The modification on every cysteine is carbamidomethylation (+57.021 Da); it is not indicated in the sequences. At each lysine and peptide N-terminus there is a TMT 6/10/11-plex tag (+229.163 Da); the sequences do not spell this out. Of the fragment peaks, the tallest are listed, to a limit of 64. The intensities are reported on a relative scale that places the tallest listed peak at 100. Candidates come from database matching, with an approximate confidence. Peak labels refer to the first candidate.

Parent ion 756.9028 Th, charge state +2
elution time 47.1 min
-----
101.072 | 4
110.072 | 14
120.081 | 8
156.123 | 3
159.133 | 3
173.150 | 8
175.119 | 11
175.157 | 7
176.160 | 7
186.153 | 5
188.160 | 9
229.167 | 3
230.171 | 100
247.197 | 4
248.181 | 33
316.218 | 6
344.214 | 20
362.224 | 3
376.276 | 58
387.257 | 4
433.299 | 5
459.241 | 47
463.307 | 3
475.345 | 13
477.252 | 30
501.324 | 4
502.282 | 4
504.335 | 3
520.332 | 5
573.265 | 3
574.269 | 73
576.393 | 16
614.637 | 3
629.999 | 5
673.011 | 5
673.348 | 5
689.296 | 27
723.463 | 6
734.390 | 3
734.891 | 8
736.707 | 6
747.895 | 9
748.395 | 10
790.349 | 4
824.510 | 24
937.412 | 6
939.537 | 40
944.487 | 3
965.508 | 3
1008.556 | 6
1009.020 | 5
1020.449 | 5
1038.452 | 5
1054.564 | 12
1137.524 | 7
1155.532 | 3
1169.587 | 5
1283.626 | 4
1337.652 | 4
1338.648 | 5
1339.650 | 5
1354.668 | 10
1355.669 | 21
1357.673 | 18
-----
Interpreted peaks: 376.276 -> y1 | 475.345 -> y2 | 576.393 -> y3 | 723.463 -> y4 | 824.510 -> y5 | 939.537 -> y6 | 1054.564 -> y7 | 1169.587 -> y8 | 344.214 -> b1 | 459.241 -> b2 | 574.269 -> b3 | 689.296 -> b4 | 790.349 -> b5 | 937.412 -> b6 | 1038.452 -> b7 | 1137.524 -> b8 | 1020.449 -> b7-H2O | 316.218 -> a1 | 747.895 -> prec-H2O++ | 748.395 -> prec-NH3++ | 120.081 -> imm(F) | 230.171 -> cleaved tag
Potential peptides:
1. NDN[Deamidated]DTFTVK - confident
Theoretical neutral mass: 1511.7873 Da; Error: +2.5 ppm; Explained intensity: 63%; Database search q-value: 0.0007; Residues the ladder does not order: none

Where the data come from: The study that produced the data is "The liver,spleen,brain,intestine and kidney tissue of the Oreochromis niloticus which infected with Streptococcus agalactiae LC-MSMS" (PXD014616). Sample: Oreochromis niloticus niloticus. Experimental condition: fraction: 5. The proteins underwent trypsin digestion. Spectra were recorded on Q Exactive using HCD fragmentation.